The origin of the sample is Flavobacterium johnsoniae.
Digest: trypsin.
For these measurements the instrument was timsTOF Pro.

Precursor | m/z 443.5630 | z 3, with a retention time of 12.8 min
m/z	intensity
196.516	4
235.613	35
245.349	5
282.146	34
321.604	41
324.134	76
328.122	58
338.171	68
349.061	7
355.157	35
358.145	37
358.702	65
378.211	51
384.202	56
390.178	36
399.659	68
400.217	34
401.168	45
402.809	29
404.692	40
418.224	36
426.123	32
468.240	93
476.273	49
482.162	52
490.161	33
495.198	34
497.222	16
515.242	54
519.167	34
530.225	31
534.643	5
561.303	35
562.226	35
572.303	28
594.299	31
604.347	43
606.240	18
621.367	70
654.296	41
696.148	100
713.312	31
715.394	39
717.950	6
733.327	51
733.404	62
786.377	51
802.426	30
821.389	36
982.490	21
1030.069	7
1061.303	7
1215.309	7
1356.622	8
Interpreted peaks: 418.224 is y4; 733.327 is y7 +DAE; 468.240 is b4; 982.490 is b9; 400.217 is y4-H2O
Candidate sequences:
#1 [Gln->pyro-Glu]-QKLDKDAEAEAK - very likely, 90%
PTMs: cyclisation to pyroglutamate on the N-terminus; Monoisotopic mass: 1327.6620 Da; Precursor mass error: +3.9 ppm; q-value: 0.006; From protein: Protein translocase subunit SecA (secA, A0A1M5JL05); Species: Flavobacterium johnsoniae; Measured neutral mass: 1327.667 Da